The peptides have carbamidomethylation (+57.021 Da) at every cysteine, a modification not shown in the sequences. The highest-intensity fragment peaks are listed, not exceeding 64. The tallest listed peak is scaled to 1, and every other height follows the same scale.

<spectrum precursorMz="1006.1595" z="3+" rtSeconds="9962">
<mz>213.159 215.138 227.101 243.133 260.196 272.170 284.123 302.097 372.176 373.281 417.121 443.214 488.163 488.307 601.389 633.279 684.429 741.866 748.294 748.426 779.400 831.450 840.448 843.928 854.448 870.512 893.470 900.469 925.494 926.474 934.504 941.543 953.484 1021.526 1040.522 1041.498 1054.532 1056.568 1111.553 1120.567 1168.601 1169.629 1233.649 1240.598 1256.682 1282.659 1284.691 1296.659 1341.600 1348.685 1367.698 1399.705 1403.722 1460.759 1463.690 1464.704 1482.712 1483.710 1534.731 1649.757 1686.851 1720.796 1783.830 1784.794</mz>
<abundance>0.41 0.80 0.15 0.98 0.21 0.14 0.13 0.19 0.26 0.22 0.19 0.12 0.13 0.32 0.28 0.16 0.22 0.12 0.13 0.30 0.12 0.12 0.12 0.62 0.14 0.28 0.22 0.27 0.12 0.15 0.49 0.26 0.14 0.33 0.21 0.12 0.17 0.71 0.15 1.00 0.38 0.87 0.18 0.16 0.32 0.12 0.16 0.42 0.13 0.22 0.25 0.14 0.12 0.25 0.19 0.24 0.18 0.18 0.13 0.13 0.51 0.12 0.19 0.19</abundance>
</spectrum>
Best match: LEEASLLHQFQADADDIDAWM(+15.99)LDILK
Match confidence: very strong, 99%
Chemical formula: C134H206N32O45S; Theoretical neutral mass: 3015.4536 Da; Error: +1.0 ppm; Bonds covered: 19 of 25; Precursor neutral mass: 3015.457 Da
Identified fragments: 215.138 a2, 243.133 b2, 260.196 y2, 302.097 int. DAD, 372.176 b3, 373.281 y3, 417.121 int. DADD, 443.214 b4, 488.307 y4, 601.389 y5, 684.429 y6-CH4SO, 741.866 b13²⁺, 748.426 y6, 870.512 y7-CH4SO, 893.470 b8, 934.504 y7, 941.543 y8-CH4SO, 1021.526 b9, 1056.568 y9-CH4SO, 1120.567 y9, 1168.601 b10, 1233.649 y10, 1296.659 b11, 1348.685 y11, 1367.698 b12, 1399.705 y12-CH4SO, 1463.690 y12, 1464.704 b13-H2O, 1482.712 b13, 1483.710 b13 isotope, 1534.731 y13, 1649.757 y14, 1720.796 y15, 1783.830 b16

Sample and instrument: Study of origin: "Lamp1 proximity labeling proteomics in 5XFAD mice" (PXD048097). Origin (species): Mus musculus. Conditions of this sample: treatment: proximity labeling with Lamp1 bait. Proteins were proteolysed with trypsin. Fragmentation: HCD; instrument: Q Exactive.